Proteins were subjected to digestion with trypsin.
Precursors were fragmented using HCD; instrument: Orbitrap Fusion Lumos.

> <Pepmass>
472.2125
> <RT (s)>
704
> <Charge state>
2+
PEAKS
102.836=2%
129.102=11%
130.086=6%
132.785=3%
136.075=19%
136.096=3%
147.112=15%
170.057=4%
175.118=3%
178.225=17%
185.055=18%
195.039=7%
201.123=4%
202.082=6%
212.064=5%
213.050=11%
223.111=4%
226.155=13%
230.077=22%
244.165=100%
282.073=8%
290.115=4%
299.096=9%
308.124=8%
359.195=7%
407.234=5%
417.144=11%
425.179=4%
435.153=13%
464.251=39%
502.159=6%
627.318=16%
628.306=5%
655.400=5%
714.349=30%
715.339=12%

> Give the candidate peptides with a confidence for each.
* DNSYGYPK	almost certain

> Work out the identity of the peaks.
147.11 -> y1, 244.17 -> y2, 407.23 -> y3, 464.25 -> y4, 627.32 -> y5, 714.35 -> y6, 230.08 -> b2, 129.10 -> y1-H2O, 130.09 -> y1-NH3, 226.16 -> y2-H2O, 212.06 -> b2-H2O, 213.05 -> b2-NH3, 299.10 -> b3-H2O, 202.08 -> a2, 290.12 -> int SYG-H2O, 308.12 -> int SYG, 136.08 -> immonium Y

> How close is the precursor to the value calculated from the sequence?
The expected m/z is 472.2114, making the error +2.3 ppm.

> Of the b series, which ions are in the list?
b2.